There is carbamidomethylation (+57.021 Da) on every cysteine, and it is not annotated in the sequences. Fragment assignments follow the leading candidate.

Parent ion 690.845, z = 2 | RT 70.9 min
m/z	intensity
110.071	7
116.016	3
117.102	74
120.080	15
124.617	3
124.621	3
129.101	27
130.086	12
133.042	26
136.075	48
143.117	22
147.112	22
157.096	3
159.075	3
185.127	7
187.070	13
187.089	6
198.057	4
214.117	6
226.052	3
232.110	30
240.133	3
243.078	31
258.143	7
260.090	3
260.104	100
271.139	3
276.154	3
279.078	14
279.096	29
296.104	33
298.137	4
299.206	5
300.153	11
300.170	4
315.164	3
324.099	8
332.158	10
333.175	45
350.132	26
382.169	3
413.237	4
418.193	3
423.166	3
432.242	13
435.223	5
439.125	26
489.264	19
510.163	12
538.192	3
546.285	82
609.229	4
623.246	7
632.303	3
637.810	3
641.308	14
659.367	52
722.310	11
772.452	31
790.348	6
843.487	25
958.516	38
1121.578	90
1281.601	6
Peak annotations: 147.11 (y1 +K), 276.15 (y2 +E), 333.18 (y3 +G), 432.24 (y4 +V), 489.26 (y5 +G), 546.29 (y6 +G), 659.37 (y7 +I), 772.45 (y8 +L), 843.49 (y9 +A), 958.52 (y10 +D), 1121.58 (y11 +Y), 1281.60 (y12 +C), 641.31 (y12++), 260.10 (b2 +VC), 423.17 (b3 +Y), 538.19 (b4 +D), 609.23 (b5 +A), 722.31 (b6 +L), 129.10 (y1-H2O), 130.09 (y1-NH3), 258.14 (y2-H2O), 315.16 (y3-H2O), 632.30 (y12-H2O++), 232.11 (a2), 157.10 (GV internal), 159.08 (DA-CO internal), 185.13 (AL internal), 187.07 (DA internal), 214.12 (GGV internal), 271.14 (GGVG internal), 279.10 (YD internal), 296.10 (CY-CO internal), 300.15 (DAL internal), 324.10 (CY internal), 350.13 (YDA internal), 413.24 (DALI internal), 439.13 (CYD internal), 510.16 (CYDA internal), 133.04 (imm C(cam)), 136.08 (imm Y)
Potential peptides:
1) VCYDALIGGVGEK (99%)
Elemental formula: C60H97N15O20S | Bonds covered: 12 of 12 | Observed mass: 1379.675 Da | Order not fixed by the main ion series: none

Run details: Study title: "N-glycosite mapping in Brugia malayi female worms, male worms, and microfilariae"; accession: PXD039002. Material from Brugia malayi was analysed. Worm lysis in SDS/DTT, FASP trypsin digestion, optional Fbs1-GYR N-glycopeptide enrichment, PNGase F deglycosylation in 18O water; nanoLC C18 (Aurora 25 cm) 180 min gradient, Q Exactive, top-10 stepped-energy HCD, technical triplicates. Experimental condition: material: whole worms; time: adult female; treatment: PNGase F deglycosylation in 18O water; extract: total tryptic peptides (no enrichment). Peptides were generated by digestion with trypsin. How were the spectra acquired? On Q Exactive, using HCD.